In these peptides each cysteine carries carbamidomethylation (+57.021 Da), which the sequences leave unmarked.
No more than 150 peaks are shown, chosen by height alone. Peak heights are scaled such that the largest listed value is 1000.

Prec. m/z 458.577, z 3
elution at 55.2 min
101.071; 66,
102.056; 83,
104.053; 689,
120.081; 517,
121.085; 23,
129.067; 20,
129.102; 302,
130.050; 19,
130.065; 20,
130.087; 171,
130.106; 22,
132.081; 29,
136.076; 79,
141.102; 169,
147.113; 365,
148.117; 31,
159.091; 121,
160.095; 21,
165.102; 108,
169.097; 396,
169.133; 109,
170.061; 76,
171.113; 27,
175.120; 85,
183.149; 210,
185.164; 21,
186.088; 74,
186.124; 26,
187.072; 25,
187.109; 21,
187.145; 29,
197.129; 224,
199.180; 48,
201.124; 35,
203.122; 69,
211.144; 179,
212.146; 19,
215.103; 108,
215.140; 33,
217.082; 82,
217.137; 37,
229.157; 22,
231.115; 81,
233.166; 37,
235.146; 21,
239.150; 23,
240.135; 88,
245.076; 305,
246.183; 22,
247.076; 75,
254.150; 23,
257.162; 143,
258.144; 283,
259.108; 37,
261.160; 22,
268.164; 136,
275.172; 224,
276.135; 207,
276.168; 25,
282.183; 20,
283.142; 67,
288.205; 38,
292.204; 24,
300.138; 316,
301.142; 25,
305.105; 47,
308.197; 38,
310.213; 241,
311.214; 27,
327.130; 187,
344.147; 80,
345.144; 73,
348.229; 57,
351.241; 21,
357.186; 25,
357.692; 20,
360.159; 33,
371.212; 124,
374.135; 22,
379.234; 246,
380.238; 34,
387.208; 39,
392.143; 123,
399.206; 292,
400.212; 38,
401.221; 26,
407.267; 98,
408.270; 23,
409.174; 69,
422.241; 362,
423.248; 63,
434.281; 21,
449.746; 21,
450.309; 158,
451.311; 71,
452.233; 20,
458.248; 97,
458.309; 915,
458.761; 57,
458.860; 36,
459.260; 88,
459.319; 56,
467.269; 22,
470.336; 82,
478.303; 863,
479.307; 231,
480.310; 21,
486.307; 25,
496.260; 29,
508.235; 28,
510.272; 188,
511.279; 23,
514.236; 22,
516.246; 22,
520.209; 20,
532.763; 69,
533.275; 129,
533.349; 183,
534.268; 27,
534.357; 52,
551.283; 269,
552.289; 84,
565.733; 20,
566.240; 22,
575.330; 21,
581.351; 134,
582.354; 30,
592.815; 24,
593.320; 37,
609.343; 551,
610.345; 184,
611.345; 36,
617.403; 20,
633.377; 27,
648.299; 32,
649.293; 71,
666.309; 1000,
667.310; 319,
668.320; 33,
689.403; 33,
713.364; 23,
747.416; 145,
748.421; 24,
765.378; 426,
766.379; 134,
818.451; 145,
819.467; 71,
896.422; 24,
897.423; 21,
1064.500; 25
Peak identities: y1 +K at 147.11, y2 +Q at 275.17, y3 +F at 422.24, y4 +E at 551.28, y5 +D at 666.31, y6 +V at 765.38, y7 +M at 896.42, y9 +PA at 1064.50, y9^2+ at 532.76, b2 +VP at 197.13, b3 +L at 310.21, b4 +P at 407.27, b5 +A at 478.30, b6 +M at 609.34, y1-18 at 129.10, y1-17 at 130.09, y2-18 at 257.16, y2-17 at 258.14, y4-18 at 533.28, y5-18 at 648.30, b3-18 at 292.20, a2 at 169.13, a5 at 450.31, a6 at 581.35, internal PA-28 at 141.10, internal PA at 169.10, internal PL-28 at 183.15, internal VD-28 at 187.11, internal MV-28 at 203.12, internal PL at 211.14, internal VD at 215.10, internal DE-28 at 217.08, internal MV at 231.12, internal DE at 245.08, internal FQ at 276.14, internal LPA at 282.18, internal PAM at 300.14, internal PLP at 308.20, internal VDE at 344.15, internal PLPA at 379.23, internal PAMV at 399.21, internal PLPAM at 510.27, internal PAMVD at 514.24, imm. Q at 101.07, imm. E at 102.06, imm. M at 104.05, imm. F at 120.08, imm. F M+1 at 121.09, y1 M+1 at 148.12, internal PL M+1 at 212.15, internal PAM M+1 at 301.14, b3 M+1 at 311.21, internal PLPA M+1 at 380.24, internal PAMV M+1 at 400.21, b4 M+1 at 408.27, y3 M+1 at 423.25, a5 M+1 at 451.31, b5 M+1 at 479.31, b5 M+2 at 480.31, internal PLPAM M+1 at 511.28, y4 M+1 at 552.29, a6 M+1 at 582.35, b6 M+1 at 610.35, b6 M+2 at 611.35, y5 M+1 at 667.31, y6 M+1 at 766.38, y7 M+1 at 897.42
Likeliest peptide: VPLPAMVDEFQK
Estimated probability: 99%
Calculated monoisotopic mass: 1372.7061 Da | Backbone bonds with an ion: 10 of 11 | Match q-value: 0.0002 | Source protein: ATP synthase subunit d, mitochondrial (PSYICH_LOCUS6147, A0A9P0CL57) | Residues: 61-72

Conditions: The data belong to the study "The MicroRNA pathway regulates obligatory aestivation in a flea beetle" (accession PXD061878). The sample under study is from Psylliodes chrysocephalus. The sample: material: whole body, adult females (pool of 4). Peptides were produced with trypsin as the protease. Instrument used: Q Exactive. Fragmentation used: HCD.